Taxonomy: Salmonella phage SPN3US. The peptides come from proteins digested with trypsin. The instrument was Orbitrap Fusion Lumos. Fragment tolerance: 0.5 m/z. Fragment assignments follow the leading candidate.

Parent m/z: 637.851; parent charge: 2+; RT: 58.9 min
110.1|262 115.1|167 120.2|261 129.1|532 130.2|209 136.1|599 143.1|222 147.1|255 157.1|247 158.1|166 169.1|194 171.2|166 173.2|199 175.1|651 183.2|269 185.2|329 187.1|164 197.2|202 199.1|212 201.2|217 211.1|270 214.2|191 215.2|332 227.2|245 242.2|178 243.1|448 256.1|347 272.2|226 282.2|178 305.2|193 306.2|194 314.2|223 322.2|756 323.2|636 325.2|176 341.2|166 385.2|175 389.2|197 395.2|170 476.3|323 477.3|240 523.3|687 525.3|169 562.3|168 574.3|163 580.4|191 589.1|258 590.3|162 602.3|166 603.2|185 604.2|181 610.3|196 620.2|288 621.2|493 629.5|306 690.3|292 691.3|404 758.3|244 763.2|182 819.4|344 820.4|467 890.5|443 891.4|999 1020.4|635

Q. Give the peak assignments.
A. [(175.1, "y1"), (890.5, "y8"), (256.1, "b3"), (819.4, "y7"), (476.3, "y4"), (690.3, "y6"), (157.1, "y1-H2O"), (143.1, "b2"), (389.2, "y3"), (385.2, "b4"), (115.1, "a2"), (602.3, "y11^2")]

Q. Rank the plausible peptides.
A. AALEAETLSLTR, confident, 99%